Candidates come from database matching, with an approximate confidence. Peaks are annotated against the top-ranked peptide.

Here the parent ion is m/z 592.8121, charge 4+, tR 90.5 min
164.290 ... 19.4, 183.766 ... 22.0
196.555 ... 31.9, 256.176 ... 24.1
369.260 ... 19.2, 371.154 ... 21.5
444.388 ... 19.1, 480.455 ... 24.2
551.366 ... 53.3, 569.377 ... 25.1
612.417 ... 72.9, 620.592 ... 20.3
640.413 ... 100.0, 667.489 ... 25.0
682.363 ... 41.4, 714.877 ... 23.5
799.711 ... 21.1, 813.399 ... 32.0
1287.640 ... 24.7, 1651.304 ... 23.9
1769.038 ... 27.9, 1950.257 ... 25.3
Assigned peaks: 682.36 [y6], 813.40 [y7], 1287.64 [y11], 256.18 [b2], 369.26 [b3], 569.38 [b5], 640.41 [b6], 551.37 [b5-H2O], 612.42 [a6], 371.15 [internal PSAD]
Best hit: RVIISAPSADAPMFVMGVNHQK 0.90
Modified residues: none
Chemical formula: C104H170N30O29S2
Calculated mass: 2367.2191 Da
Precursor mass error: +0.1 ppm
Intensity explained: 59%
Backbone bonds with an ion: 7 of 21
Residues whose order the peaks leave open: R1-V2, I4-S5, P7-A11, P12-V15, G17-K22

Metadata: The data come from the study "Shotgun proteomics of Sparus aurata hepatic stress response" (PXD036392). The sample derives from Sparus aurata. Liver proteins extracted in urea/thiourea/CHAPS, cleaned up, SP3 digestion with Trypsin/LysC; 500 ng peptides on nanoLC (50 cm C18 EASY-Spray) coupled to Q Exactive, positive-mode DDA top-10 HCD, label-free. The sample: material: liver; trial: overcrowding; time: 54 days. Enzymatic digestion was performed using trypsin. The instrument was Q Exactive.